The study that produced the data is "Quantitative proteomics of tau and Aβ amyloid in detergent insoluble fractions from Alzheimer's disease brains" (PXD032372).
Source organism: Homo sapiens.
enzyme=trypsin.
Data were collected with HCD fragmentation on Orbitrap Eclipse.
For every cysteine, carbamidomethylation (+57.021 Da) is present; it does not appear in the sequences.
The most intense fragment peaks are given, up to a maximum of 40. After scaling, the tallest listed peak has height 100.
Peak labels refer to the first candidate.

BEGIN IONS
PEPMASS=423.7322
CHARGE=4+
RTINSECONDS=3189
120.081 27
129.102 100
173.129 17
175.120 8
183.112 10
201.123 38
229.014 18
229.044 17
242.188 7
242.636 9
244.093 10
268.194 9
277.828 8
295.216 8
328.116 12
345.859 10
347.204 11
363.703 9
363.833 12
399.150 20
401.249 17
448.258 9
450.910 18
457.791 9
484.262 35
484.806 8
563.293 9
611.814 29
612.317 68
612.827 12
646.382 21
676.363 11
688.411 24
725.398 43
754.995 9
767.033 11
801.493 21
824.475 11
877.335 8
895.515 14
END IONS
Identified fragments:
612.317  y5
725.398  y6
201.123  a2
484.262  y4
611.814  y11++
399.150  int PDDA
450.910  y12+++
895.515  y8
328.116  int PDD
824.475  y7
347.204  y3
448.258  y8++
563.293  y10++
242.636  y4++
175.120  y1
242.188  int IK
Best match: LDIKPDDAVLQHATR
Confidence: confident, 99%
Formula: C73H122N22O24 | Theoretical neutral mass: 1690.9002 Da | Mass error: -0.3 ppm | Share of listed intensity explained: 46% | Organism: Homo sapiens | Stretches of unproven order: L1-I3, A13-T14